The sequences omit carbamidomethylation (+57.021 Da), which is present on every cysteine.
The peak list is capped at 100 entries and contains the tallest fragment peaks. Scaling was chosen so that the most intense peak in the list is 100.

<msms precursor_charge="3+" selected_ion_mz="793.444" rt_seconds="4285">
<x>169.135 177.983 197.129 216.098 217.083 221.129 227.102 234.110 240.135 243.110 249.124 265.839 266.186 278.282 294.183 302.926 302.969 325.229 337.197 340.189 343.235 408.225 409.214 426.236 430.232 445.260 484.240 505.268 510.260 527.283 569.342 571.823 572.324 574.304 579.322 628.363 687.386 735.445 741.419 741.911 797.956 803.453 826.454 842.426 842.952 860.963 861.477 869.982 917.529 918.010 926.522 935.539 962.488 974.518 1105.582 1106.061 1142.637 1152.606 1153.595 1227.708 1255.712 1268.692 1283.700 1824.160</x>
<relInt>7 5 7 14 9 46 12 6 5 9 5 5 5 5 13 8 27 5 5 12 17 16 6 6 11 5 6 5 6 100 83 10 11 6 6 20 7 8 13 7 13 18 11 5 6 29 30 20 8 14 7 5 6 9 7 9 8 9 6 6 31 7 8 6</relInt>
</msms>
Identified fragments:
y(2) +NT: 234.11
y(4) +PV: 430.23
y(5) +P: 527.28
b(5): 569.34
b(7) +PH: 803.45
b(10) +PEL: 1142.64
b(10)^2: 571.82
b(11) +L: 1255.71
b(11)^2: 628.36
b(13)^2 +PE: 741.42
b(14)^2 +L: 797.96
b(15)^2 +G: 826.45
b(16)^2 +S: 869.98
b(17)^2 +L: 926.52
y(2)-H2O: 216.10
y(2)-NH3: 217.08
y(5)-NH3: 510.26
y(11)-H2O: 1105.58
b(16)-NH3^2: 861.48
b(17)-H2O^2: 917.53
b(17)-NH3^2: 918.01
internal PV-CO: 169.14
internal PV: 197.13
internal PE: 227.10
internal PPV: 294.18
internal PEL: 340.19
internal PPVN: 408.23
internal PELGS: 484.24
internal PHPEL: 574.30
internal PHPELL: 687.39
b(10)^2 M+1: 572.32
Interpretation: LARLDPHPELLPELGSLPPVNT - 0.99
Modifications: none | Molecular formula: C108H176N28O32 | Calculated mass: 2377.3005 Da | Share of listed intensity explained: 64% | Bonds covered: 11 of 21 | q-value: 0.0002 | Precursor neutral mass: 2377.310 Da

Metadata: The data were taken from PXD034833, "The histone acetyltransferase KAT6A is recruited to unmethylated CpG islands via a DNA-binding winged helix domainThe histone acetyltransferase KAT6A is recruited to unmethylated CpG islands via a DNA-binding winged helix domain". The sample analysed here came from Homo sapiens. Experimental condition: strain: HEK293; material: cells; extract: FLAG immunoprecipitation. The digest was prepared with trypsin. Spectra from Q Exactive HF, fragmentation method HCD.